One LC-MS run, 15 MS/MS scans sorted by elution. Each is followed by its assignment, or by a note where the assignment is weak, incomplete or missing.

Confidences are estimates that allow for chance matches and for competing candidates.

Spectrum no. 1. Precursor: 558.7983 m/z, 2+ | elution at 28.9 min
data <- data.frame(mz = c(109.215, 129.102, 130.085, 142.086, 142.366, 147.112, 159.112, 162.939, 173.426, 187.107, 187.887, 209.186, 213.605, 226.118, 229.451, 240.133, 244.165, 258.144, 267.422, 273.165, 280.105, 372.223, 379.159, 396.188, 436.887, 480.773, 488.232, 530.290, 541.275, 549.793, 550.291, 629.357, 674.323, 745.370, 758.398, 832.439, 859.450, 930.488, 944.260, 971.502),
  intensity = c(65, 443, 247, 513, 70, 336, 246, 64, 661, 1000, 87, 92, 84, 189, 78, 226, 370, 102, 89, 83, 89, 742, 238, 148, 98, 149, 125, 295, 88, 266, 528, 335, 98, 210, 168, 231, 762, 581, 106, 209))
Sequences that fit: unassigned

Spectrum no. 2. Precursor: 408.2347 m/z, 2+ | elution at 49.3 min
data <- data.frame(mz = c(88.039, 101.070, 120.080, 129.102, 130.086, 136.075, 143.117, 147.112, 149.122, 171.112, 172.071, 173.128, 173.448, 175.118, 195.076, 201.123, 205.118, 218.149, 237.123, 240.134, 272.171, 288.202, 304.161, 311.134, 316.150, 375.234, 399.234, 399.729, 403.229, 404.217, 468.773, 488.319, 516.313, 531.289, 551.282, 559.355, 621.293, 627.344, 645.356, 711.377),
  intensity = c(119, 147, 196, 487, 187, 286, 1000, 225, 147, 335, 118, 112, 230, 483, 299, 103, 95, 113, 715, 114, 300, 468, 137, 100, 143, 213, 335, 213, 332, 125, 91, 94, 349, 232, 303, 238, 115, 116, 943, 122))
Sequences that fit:
  AVEIVER (strong, 85%)
Calculated mass: 814.4549 Da; Bond coverage: 5 of 6; Organism: [Clostridium] asparagiforme
Assignments: 175.118 y1 | 304.161 y2 | 403.229 y3 | 516.313 y4 | 645.356 y5 | 171.112 b2 | 627.344 y5-18 | 143.117 a2 | 399.234 precursor-18^2

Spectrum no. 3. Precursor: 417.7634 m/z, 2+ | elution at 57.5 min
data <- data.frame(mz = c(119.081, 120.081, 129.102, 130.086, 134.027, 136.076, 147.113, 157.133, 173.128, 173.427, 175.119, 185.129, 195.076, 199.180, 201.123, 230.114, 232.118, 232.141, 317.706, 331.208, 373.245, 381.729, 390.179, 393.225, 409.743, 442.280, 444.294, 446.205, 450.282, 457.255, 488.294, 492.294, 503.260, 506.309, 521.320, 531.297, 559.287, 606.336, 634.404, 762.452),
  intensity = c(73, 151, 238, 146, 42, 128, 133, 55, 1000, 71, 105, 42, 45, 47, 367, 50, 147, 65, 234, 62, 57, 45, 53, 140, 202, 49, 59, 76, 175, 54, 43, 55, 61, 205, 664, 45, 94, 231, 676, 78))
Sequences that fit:
  SLIAFRK (moderate, 65%)
Assignments: 147.113 y1 | 450.282 y3 | 521.320 y4 | 634.404 y5 | 317.706 y5^2 | 201.123 b2 | 129.102 y1-18 | 130.086 y1-17 | 173.128 a2 | 157.133 int(IA-28) | 185.129 int(IA) | 488.294 int(IAFR) | 120.081 imm F

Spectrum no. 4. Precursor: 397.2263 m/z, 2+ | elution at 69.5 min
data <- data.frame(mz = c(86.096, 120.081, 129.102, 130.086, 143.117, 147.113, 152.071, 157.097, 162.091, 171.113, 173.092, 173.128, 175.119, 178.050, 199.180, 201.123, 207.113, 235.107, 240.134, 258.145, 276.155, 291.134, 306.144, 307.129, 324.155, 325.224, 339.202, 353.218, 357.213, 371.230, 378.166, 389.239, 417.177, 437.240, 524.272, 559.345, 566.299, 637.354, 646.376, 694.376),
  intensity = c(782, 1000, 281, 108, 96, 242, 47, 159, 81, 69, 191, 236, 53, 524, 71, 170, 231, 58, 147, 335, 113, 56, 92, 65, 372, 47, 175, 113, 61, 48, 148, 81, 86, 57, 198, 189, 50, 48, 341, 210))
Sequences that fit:
  FSGLLEK (moderate, 80%)
Assignments: 147.113 y1 | 276.155 y2 | 389.239 y3 | 559.345 y5 | 646.376 y6 | 235.107 b2 | 129.102 y1-18 | 130.086 y1-17 | 258.145 y2-18 | 371.230 y3-18 | 207.113 a2 | 143.117 int(GL-28) | 171.113 int(GL) | 86.096 imm L/I | 120.081 imm F

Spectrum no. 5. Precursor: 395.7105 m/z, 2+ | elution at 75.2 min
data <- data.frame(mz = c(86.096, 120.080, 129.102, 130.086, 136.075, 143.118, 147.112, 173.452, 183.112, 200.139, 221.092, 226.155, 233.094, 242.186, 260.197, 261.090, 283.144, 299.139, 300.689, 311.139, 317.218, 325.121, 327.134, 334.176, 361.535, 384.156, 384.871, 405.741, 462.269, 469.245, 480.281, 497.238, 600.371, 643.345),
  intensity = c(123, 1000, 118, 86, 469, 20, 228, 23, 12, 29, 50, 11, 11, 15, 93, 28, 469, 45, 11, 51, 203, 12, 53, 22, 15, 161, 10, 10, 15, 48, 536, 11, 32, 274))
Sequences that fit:
  MENVGLK (moderate, 70%)
Assignments: 147.112 y1 | 260.197 y2 | 317.218 y3 | 261.090 b2 | 129.102 y1-18 | 130.086 y1-17 | 242.186 y2-18 | 233.094 a2 | 86.096 imm L/I

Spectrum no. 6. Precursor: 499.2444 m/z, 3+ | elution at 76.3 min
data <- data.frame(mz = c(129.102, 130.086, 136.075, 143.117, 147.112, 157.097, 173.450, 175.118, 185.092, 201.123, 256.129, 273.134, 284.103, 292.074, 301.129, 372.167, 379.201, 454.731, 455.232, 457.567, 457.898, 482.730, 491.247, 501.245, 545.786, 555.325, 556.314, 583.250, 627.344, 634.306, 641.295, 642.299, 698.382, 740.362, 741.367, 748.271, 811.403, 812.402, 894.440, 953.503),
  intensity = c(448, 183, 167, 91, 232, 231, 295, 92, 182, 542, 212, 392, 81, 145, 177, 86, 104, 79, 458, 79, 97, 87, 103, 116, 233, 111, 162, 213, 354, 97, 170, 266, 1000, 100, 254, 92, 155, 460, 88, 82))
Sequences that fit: unidentified
Some peaks fit a peptide that may have been co-isolated: SPAVFDMTK [z=2] - 147.112 y1 | 185.092 b2 | 256.129 b3 | 379.201 y3 | 641.295 y5 | 740.362 y6 | 811.403 y7

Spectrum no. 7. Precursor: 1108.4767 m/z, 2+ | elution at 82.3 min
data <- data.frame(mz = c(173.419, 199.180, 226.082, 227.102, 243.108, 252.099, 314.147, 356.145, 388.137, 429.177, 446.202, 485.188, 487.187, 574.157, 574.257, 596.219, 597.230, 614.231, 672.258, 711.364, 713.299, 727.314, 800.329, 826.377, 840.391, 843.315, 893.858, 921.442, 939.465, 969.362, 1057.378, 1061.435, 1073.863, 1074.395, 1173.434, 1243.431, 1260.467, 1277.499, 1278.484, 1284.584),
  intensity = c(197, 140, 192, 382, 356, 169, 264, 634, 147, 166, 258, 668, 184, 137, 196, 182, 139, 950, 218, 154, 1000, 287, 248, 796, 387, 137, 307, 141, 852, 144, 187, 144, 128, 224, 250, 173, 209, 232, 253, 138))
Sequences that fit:
  ILPEEEEVSEEDQDQNQNA (strong, 90%)
Calculated mass: 2214.9400 Da; Bond coverage: 6 of 18; Organism: Enterocloster citroniae
Assignments: 446.202 y4 | 574.257 y5 | 1277.499 y11 | 711.364 b6 | 840.391 b7 | 939.465 b8 | 1284.584 b11 | 314.147 y3-18 | 429.177 y4-17 | 672.258 y6-17 | 800.329 y7-17 | 1173.434 y10-17 | 1260.467 y11-17 | 921.442 b8-18 | 199.180 a2 | 356.145 int(PEE) | 388.137 int(EEE) | 485.188 int(PEEE) | 614.231 int(PEEEE) | 713.299 int(PEEEEV)

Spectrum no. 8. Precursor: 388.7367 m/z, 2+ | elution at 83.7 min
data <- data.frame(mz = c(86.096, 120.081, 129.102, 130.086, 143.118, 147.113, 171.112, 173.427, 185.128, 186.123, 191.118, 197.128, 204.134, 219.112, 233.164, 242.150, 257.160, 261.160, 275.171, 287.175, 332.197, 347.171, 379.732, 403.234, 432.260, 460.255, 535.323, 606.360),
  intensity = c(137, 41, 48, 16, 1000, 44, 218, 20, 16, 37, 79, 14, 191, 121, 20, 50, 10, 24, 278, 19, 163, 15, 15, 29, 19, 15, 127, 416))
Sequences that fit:
  GIAFLAGK (strong, 85%)
Calculated mass: 775.4592 Da; Bond coverage: 5 of 7
Assignments: 147.113 y1 | 204.134 y2 | 275.171 y3 | 535.323 y5 | 606.360 y6 | 171.112 b2 | 242.150 b3 | 129.102 y1-18 | 130.086 y1-17 | 186.123 y2-18 | 257.160 y3-18 | 143.118 a2 | 379.732 precursor-18^2 | 185.128 int(IA) | 191.118 int(AF-28) | 219.112 int(AF) | 233.164 int(FL-28) | 261.160 int(FL) | 332.197 int(IAF) | 403.234 int(AFLA) | 86.096 imm L/I | 120.081 imm F

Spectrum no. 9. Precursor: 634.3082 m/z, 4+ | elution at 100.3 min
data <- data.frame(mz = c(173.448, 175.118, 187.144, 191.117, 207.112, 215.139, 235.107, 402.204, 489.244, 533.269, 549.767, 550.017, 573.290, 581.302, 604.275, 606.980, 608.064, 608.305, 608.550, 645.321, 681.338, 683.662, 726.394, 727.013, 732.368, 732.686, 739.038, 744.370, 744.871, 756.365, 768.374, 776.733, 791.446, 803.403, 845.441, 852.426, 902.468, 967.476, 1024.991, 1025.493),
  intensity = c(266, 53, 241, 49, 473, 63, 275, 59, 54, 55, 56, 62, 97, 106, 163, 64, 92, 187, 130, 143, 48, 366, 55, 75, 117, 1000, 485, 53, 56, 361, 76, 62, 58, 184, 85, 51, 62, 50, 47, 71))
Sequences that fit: no peptide assigned

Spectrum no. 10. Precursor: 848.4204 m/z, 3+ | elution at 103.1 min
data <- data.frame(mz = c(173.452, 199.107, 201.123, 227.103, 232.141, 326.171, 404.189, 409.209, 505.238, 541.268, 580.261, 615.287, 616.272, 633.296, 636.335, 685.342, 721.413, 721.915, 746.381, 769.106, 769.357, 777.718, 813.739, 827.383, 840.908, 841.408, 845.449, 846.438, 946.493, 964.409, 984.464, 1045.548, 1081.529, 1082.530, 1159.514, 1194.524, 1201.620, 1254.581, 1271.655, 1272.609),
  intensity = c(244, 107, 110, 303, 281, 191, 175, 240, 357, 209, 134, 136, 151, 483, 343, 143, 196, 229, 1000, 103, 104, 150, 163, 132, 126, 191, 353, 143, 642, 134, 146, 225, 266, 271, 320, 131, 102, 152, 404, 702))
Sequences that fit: unassigned

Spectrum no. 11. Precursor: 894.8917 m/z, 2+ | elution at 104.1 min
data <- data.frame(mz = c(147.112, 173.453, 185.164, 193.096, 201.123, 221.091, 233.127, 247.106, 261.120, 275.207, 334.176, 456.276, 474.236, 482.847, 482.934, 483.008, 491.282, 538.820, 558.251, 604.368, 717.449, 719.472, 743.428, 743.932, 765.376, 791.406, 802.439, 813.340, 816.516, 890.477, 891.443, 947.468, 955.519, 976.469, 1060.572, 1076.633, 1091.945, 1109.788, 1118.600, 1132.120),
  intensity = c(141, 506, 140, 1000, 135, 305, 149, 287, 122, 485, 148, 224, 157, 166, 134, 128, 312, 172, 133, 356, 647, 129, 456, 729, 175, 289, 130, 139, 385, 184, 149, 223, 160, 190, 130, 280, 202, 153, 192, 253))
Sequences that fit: no confident match

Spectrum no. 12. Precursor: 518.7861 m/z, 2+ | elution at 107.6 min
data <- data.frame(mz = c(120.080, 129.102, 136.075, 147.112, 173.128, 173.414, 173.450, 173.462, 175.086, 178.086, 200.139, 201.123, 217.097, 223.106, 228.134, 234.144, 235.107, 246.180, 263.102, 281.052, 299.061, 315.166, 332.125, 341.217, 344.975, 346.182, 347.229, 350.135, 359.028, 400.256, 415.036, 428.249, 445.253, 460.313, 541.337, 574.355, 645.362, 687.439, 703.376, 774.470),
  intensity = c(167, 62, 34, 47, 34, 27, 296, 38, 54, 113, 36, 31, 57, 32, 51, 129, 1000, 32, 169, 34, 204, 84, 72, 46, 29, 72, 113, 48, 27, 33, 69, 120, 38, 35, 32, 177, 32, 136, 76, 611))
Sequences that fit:
  DFSINIISK (very strong, 99%)
Calculated mass: 1035.5601 Da; Bond coverage: 7 of 8
Assignments: 147.112 y1 | 234.144 y2 | 347.229 y3 | 460.313 y4 | 574.355 y5 | 687.439 y6 | 774.470 y7 | 263.102 b2 | 350.135 b3 | 129.102 y1-18 | 332.125 b3-18 | 235.107 a2 | 173.128 int(SI-28) | 200.139 int(IN-28) | 201.123 int(SI) | 228.134 int(IN) | 315.166 int(SIN) | 341.217 int(INI) | 428.249 int(SINI) | 120.080 imm F

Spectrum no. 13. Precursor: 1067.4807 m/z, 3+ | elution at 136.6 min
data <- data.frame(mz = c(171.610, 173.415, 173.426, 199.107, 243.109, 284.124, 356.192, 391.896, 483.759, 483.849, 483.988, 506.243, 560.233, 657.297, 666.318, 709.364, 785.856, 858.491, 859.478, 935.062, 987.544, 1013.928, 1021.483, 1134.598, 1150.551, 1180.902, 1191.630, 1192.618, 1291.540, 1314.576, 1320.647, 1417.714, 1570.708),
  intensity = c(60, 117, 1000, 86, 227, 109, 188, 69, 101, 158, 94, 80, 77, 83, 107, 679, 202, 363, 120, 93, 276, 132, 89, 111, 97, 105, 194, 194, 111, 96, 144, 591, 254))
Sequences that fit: no reliable match

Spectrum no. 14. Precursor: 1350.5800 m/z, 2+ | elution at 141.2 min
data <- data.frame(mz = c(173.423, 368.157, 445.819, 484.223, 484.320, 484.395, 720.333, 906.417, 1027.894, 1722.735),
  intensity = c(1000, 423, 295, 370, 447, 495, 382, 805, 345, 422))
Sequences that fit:
  YFGYDGYLNGDTAEEVWNLC[+58.0055]NAK (weak, 60%)
Assignments: 720.333 y6 | 906.417 y7 | 368.157 b3

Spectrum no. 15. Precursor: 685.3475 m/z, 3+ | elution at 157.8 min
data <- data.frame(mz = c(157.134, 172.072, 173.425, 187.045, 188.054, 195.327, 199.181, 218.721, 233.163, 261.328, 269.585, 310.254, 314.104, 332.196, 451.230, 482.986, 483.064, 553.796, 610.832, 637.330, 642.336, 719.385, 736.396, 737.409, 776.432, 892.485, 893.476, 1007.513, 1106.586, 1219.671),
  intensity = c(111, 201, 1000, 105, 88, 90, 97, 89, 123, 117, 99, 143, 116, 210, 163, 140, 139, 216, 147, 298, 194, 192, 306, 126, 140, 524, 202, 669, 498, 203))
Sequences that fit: not identified

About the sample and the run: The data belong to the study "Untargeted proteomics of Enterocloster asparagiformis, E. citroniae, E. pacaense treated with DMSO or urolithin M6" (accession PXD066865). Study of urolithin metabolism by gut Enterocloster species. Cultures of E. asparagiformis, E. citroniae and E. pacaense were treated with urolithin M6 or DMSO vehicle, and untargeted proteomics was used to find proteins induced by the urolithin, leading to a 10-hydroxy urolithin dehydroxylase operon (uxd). Sample details: material: cell lysate; treatment: vehicle (DMSO); time: 4 h. The peptides result from digestion with trypsin. Instrument of acquisition: Orbitrap Fusion.